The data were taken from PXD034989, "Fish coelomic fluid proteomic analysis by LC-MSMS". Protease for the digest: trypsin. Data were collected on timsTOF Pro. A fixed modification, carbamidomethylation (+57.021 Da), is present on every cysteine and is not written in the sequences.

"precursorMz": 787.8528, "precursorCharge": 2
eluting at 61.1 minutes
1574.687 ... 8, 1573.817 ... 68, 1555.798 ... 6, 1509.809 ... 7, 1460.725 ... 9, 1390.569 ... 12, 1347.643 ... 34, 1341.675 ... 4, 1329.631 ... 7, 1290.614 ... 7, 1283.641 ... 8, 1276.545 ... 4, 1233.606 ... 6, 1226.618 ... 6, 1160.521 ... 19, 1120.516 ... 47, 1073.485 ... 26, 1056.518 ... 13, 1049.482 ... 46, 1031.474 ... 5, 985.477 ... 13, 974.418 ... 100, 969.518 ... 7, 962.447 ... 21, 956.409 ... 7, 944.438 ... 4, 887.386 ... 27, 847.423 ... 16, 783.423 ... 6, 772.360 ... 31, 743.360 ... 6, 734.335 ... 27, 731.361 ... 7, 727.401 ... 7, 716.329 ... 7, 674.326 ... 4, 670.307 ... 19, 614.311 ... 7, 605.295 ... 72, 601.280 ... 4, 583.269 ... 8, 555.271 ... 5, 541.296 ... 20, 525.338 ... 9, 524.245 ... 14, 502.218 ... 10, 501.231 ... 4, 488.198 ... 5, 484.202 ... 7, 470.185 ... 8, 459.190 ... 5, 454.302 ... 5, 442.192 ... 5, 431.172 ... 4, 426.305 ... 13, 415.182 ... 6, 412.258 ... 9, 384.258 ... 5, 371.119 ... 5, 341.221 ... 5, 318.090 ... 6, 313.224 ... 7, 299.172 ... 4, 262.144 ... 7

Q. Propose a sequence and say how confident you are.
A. LADDSVSDTFFDSR (firm)

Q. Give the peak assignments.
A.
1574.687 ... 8 [prec], 1573.817 ... 68 [unassigned], 1555.798 ... 6 [unassigned], 1509.809 ... 7 [unassigned], 1460.725 ... 9 [unassigned], 1390.569 ... 12 [y12], 1347.643 ... 34 [unassigned], 1341.675 ... 4 [unassigned], 1329.631 ... 7 [unassigned], 1290.614 ... 7 [unassigned], 1283.641 ... 8 [unassigned], 1276.545 ... 4 [unassigned], 1233.606 ... 6 [unassigned], 1226.618 ... 6 [unassigned], 1160.521 ... 19 [y10], 1120.516 ... 47 [unassigned], 1073.485 ... 26 [y9], 1056.518 ... 13 [unassigned], 1049.482 ... 46 [unassigned], 1031.474 ... 5 [unassigned], 985.477 ... 13 [unassigned], 974.418 ... 100 [y8], 969.518 ... 7 [unassigned], 962.447 ... 21 [unassigned], 956.409 ... 7 [y8-H2O], 944.438 ... 4 [unassigned], 887.386 ... 27 [y7], 847.423 ... 16 [unassigned], 783.423 ... 6 [unassigned], 772.360 ... 31 [y6], 743.360 ... 6 [unassigned], 734.335 ... 27 [unassigned], 731.361 ... 7 [unassigned], 727.401 ... 7 [unassigned], 716.329 ... 7 [unassigned], 674.326 ... 4 [unassigned], 670.307 ... 19 [b7-H2O], 614.311 ... 7 [unassigned], 605.295 ... 72 [unassigned], 601.280 ... 4 [b6], 583.269 ... 8 [b6-H2O], 555.271 ... 5 [unassigned], 541.296 ... 20 [unassigned], 525.338 ... 9 [unassigned], 524.245 ... 14 [y4], 502.218 ... 10 [b5], 501.231 ... 4 [unassigned], 488.198 ... 5 [unassigned], 484.202 ... 7 [b5-H2O], 470.185 ... 8 [unassigned], 459.190 ... 5 [unassigned], 454.302 ... 5 [unassigned], 442.192 ... 5 [unassigned], 431.172 ... 4 [unassigned], 426.305 ... 13 [unassigned], 415.182 ... 6 [b4], 412.258 ... 9 [unassigned], 384.258 ... 5 [unassigned], 371.119 ... 5 [unassigned], 341.221 ... 5 [unassigned], 318.090 ... 6 [internal DDS], 313.224 ... 7 [unassigned], 299.172 ... 4 [unassigned], 262.144 ... 7 [unassigned]

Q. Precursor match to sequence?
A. Compared with the calculated m/z (787.8521), the error amounts to +0.9 ppm.

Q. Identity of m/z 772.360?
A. Peak at m/z 772.360, assigned y6: the last 6 residues (TFFDSR), charge 1+.